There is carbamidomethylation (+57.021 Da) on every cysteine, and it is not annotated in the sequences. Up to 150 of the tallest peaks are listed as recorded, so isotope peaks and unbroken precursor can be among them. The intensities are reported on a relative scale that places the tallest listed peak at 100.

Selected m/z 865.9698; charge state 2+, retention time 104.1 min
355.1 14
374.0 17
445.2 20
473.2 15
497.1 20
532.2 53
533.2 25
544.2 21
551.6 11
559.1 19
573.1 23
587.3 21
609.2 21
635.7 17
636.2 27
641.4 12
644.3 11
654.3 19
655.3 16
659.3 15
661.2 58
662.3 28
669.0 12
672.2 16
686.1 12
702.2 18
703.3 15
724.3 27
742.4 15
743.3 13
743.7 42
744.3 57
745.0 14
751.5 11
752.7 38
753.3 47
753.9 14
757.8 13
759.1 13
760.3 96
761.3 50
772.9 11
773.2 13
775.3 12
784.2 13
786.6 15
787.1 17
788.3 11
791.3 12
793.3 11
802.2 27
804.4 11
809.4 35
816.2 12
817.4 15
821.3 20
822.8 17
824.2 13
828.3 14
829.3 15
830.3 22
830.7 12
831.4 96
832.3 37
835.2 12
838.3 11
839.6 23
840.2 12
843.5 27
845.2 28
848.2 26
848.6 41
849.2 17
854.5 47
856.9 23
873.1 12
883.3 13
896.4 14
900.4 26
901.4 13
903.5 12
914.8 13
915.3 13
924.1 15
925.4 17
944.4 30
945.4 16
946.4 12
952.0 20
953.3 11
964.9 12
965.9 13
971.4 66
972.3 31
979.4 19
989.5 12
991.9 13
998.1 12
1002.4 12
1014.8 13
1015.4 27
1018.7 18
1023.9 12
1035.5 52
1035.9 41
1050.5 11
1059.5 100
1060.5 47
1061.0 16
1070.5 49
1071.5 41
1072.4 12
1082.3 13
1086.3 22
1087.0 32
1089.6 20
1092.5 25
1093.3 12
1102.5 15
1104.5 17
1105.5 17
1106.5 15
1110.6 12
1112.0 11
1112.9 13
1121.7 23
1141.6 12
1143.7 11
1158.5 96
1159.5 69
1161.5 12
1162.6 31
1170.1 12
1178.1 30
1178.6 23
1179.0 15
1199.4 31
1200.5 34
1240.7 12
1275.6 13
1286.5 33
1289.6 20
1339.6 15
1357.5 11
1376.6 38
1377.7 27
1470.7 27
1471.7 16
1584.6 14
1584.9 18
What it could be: {"LIQSMVDLAVESALNK": "secure, 99%"}
PTMs: none | Monoisotopic mass: 1729.9284 Da | Mass error: -1.9 ppm | Intensity explained: 42% | Bond coverage: 13 of 15 | Observed mass: 1729.925 Da | Order not fixed by the main ion series: A13-L14, N15-K16
Fragment matches: b(3) at 355.1; y(4) at 445.2; y(5) at 532.2; y(5) M+1 at 533.2; b(5) at 573.1; a(6) or y(6)-NH3 at 644.3; b(6)-H2O at 654.3; y(6) at 661.2; y(6) M+1 at 662.3; b(6) at 672.2; y(7)-H2O at 742.4; y(14)²⁺ at 752.7; y(7) at 760.3; y(7) M+1 at 761.3; y(15)²⁺ at 809.4; y(8) at 831.4; y(8) M+1 at 832.3; p-H2O²⁺ at 856.9; b(8)-NH3 at 883.3; b(8) at 900.4; b(8) M+1 at 901.4; y(9) at 944.4; y(9) M+1 at 945.4; b(9) at 971.4; b(9) M+1 at 972.3; y(10) at 1059.5; y(10) M+1 at 1060.5; b(10) at 1070.5; b(10) M+1 at 1071.5; y(11) at 1158.5; y(11) M+1 at 1159.5; b(11) at 1199.4; b(12) at 1286.5; y(12) at 1289.6; b(13)-H2O at 1339.6; y(13) at 1376.6; y(13) M+1 at 1377.7; b(14) at 1470.7; b(14) M+1 at 1471.7

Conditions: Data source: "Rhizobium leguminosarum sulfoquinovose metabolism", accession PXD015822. Sample organism: Rhizobium cf. leguminosarum. Recorded for this sample: material: whole cell lysate; treatment: sulfoquinovose. Digestion protease: trypsin. How were the spectra acquired? On LTQ Orbitrap Elite, using CID. MS2 resolution: low (0.5 m/z tolerance).